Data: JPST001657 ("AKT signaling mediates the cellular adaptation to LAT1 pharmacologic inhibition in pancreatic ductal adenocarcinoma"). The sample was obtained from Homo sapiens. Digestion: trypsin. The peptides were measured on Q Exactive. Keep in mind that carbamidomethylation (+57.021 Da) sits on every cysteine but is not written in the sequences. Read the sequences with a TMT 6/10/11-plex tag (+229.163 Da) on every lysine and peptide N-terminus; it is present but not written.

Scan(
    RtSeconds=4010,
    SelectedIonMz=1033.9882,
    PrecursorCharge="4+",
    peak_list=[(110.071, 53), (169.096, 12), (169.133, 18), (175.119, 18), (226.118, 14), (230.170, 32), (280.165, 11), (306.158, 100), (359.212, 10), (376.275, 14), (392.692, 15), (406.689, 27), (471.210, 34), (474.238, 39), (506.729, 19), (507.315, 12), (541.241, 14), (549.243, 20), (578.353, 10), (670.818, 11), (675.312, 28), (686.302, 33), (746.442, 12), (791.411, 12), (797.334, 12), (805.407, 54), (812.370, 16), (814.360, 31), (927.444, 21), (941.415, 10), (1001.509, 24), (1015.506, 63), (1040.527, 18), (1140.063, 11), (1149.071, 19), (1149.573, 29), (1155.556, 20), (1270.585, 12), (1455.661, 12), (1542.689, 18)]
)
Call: EN(+0.98)GSGHEASLQLRPPPEPS(+79.97)TPVSGQDDLIQHQDMR
Estimated probability: 0.90
Runners-up: none
Mods: deamidation on N2 and phosphorylation on S19
Molecular formula: C167[13C]4H272N50[15N]O64PS
Precursor error: +1.9 ppm
Observed mass: 4131.924 Da
Stretches of unproven order: G3-G5, S9-Q11, L12-R13, P14-E17, P18-V22, G24-Q25, Q32-D33
Peak annotations:
mz,ion
306.158,y2
1015.506,b17++
805.407,b13++
110.071,imm. H
474.238,b2
471.210,b7++
686.302,y5
230.170,intact tag
814.360,y6
1149.573,b20-H3PO4++ isotope
675.312,b5
406.689,b6++
927.444,y7
549.243,y4
1155.556,y9
506.729,b8++
1149.071,b20-H3PO4++
1542.689,y13
175.119,y1
1040.527,y8
812.370,b6
541.241,b9-H2O++
1270.585,y10
797.334,y6-NH3
1455.661,y12
670.818,b11++
941.415,b7
359.212,b1